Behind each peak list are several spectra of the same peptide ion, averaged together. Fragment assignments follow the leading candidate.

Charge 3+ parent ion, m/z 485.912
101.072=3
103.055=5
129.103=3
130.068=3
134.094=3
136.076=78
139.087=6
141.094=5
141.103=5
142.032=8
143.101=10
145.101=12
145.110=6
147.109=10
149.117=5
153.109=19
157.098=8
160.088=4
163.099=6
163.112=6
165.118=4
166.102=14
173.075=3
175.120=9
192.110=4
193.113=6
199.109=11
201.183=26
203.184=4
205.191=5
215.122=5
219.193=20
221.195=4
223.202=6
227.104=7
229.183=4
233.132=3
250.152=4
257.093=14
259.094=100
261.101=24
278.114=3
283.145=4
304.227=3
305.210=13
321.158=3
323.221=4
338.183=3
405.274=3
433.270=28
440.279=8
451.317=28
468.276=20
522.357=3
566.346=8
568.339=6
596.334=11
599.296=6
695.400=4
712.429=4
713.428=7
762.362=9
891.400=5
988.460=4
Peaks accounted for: imm. Y = 136.076; y1 = 175.120; tag ion = 305.210; y2-NH3 = 321.158; y2 = 338.183; a1 = 440.279; b1 = 468.276; y4 = 599.296; y5 = 762.362; y6 = 891.400; y7 = 988.460
Possible peptides:
  [+304.2054]-YPEYNFYR (prob. 0.99)
Theoretical neutral mass: 1454.7137 Da
Matched intensity: 24%
Protein match: NADH-quinone oxidoreductase subunit I (nuoI, P0AFD6)
Position in protein: 145-152
Order taken from the database: N5-F6

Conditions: Source species: Escherichia coli. How were the ions fragmented? By HCD.